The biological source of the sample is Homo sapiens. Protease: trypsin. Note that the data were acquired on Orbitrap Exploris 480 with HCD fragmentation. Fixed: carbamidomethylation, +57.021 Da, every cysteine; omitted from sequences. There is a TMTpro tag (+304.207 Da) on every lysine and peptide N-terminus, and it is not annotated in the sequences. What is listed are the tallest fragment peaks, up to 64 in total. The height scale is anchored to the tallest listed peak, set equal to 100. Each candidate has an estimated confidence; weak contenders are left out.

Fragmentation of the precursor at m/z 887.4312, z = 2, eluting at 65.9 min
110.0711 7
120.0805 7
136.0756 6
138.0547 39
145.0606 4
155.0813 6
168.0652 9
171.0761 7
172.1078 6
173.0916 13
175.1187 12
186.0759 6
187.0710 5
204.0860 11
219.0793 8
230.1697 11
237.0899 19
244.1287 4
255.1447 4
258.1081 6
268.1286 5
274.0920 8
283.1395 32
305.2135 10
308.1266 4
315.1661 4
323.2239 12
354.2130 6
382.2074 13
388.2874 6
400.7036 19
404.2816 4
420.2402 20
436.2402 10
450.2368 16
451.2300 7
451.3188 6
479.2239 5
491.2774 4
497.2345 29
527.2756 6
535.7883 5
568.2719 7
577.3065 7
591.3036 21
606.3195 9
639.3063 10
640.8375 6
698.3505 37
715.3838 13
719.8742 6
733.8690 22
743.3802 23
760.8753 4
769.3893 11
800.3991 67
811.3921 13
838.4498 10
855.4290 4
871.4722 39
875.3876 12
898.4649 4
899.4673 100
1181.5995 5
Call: DWHGVPGQVDAAM(ox)A, firm, 99%
Calculated monoisotopic mass: 1772.8477 Da
Bond coverage: 11 of 13
Order taken from the database: P6-G7, M13-A14
Annotation: 237.0899 [y2]; 308.1266 [y3]; 875.3876 [y9]; 420.2402 [b1]; 606.3195 [b2]; 743.3802 [b3]; 800.3991 [b4]; 899.4673 [b5]; 527.2756 [b7++]; 1181.5995 [b8]; 591.3036 [b8++]; 640.8375 [b9++]; 698.3505 [b10++]; 733.8690 [b11++]; 769.3893 [b12++]; 173.0916 [y2-CH4SO]; 219.0793 [y2-H2O]; 244.1287 [y3-CH4SO]; 315.1661 [y4-CH4SO]; 811.3921 [y9-CH4SO]; 760.8753 [b12-NH3++]; 715.3838 [a3]; 871.4722 [a5]; 855.4290 [prec-CH4SO++]; 155.0813 [int. PG]; 187.0710 [int. DA]; 258.1081 [int. DAA]; 283.1395 [int. PGQ]; 382.2074 [int. VPGQ]; 497.2345 [int. PGQVD]; 568.2719 [int. PGQVDA]; 110.0711 [imm. H]; 305.2135 [whole tag]